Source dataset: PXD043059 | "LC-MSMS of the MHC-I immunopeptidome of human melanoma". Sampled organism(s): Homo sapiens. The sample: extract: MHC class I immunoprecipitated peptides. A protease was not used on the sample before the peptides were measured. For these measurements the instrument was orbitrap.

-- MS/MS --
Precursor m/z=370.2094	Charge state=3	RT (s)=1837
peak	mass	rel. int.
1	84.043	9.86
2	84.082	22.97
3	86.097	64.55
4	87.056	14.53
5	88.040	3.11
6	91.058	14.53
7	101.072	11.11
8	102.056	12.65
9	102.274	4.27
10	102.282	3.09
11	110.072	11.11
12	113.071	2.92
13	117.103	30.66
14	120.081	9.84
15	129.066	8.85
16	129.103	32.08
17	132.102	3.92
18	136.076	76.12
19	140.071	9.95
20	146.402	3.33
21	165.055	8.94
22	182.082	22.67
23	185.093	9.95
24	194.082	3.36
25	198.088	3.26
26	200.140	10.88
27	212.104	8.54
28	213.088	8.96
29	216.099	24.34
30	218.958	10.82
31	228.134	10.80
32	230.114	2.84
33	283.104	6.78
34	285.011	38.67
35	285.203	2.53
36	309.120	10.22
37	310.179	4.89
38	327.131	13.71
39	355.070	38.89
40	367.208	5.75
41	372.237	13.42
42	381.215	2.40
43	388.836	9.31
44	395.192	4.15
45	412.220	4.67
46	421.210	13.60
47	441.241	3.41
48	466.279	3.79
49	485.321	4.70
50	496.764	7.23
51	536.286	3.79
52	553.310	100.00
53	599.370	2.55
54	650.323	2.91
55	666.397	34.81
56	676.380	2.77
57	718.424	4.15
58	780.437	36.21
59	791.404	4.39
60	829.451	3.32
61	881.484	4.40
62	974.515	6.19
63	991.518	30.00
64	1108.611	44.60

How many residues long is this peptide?
The peptide has 9 residues.

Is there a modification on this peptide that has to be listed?
No, none to report.

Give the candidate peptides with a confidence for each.
VQTNISRKY
P(correct): 99%

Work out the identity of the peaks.
182.082 y1; 310.179 y2; 466.279 y3; 553.310 y4; 666.397 y5; 780.437 y6; 881.484 y7; 441.241 y7^2+; 228.134 b2; 536.286 y4-17; 496.764 y8-17^2+; 200.140 a2; 1108.611 prec; 198.088 TN-18 internal; 212.104 QT-18 internal; 216.099 TN internal; 230.114 QT internal; 285.203 RK internal; 372.237 SRK internal; 485.321 ISRK internal; 84.082 immonium K-17; 86.097 immonium L/I; 87.056 immonium N; 101.072 immonium Q; 136.076 immonium Y

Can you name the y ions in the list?
y1, y2, y3, y4, y5, y6 and y7.

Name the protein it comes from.
Zinc finger protein 841 (ZNF841, Q6ZN19), residues 114 to 122.